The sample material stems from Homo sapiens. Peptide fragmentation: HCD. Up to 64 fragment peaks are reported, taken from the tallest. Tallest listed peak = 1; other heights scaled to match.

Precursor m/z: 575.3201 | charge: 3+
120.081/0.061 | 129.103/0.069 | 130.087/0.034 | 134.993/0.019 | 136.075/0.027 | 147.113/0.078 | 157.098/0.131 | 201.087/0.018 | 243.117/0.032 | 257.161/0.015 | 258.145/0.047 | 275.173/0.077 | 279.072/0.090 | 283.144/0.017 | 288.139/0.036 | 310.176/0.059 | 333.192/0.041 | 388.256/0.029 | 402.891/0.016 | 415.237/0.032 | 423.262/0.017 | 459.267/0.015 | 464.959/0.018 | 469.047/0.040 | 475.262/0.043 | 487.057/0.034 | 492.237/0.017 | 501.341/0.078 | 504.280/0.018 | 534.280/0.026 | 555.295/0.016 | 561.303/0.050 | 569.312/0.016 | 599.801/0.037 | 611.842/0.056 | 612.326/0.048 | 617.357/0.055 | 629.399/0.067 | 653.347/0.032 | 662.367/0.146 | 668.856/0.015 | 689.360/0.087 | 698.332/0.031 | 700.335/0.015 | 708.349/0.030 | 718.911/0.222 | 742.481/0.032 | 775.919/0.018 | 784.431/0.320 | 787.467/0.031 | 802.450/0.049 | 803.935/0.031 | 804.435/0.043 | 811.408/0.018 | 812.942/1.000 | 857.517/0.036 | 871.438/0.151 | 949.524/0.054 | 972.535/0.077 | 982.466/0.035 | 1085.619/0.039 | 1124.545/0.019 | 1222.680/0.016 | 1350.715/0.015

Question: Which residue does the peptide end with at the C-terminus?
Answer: Lysine, written K.

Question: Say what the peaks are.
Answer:
147.113	y1
275.173	y2
388.256	y3
501.341	y4
629.399	y5
742.481	y6
857.517	y7
972.535	y8
1085.619	y9
1222.680	y10
611.842	y10^2
662.367	y11^2
718.911	y12^2
784.431	y13^2
812.942	y14^2
157.098	b2
288.139	b3
982.466	b9
668.856	b12^2
130.087	y1-NH3
257.161	y2-H2O
258.145	y2-NH3
775.919	y13-NH3^2
803.935	y14-H2O^2
804.435	y14-NH3^2
129.103	a2
569.312	p-H2O^3

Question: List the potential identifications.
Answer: VGMLTHLDDLQLIQK
Chance of being right: 99%
Could also be: none found

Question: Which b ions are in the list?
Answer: b2, b3, b9 and b12.

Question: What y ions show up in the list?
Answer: y1, y2, y3, y4, y5, y6, y7, y8, y9, y10, y11, y12, y13 and y14.

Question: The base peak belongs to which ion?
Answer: Ion y14^2 is the peak at m/z 812.942: the last 14 residues (GMLTHLDDLQLIQK), charge 2+.